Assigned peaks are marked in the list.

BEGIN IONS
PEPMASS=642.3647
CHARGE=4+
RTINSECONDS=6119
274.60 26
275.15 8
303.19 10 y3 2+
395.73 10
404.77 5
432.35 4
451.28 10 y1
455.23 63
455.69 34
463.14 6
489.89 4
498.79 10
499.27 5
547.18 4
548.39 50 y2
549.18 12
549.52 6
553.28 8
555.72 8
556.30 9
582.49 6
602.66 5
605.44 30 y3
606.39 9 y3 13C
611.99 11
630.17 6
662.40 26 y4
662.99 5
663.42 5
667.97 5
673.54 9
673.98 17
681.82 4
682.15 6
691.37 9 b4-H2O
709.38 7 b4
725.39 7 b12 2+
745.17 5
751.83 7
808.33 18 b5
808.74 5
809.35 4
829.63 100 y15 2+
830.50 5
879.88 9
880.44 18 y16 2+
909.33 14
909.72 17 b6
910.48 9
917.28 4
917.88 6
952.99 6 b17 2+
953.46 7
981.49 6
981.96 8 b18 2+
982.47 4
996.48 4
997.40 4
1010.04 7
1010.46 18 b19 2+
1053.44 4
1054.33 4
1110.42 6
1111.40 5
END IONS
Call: (tmtpro)-LFGSVTPADVASAIEAAGGPK(tmtpro)
How sure: 90%
Alternative assignments: nothing close
Chemical formula: C103[13C]14H190N24[15N]4O35; Theoretical neutral mass: 2565.4299 Da; Matched intensity: 45%; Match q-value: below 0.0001; Source protein: Large ribosomal subunit protein bL9 (rplI, A0A291QBQ0); Taxon: Streptomyces formicae; Observed mass: 2565.430 Da

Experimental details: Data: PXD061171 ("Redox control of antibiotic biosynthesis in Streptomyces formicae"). The sample originates from Streptomyces formicae. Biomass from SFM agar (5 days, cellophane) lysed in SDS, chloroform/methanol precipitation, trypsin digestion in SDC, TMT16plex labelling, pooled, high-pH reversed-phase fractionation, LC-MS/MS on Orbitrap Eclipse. Sample conditions: material: whole-cell biomass; medium: SFM agar; time: 5 days growth. The protein sample was treated with trypsin for digestion. The instrument was Orbitrap Eclipse, and the fragmentation method was CID. MS2 resolution: low (0.5 m/z tolerance).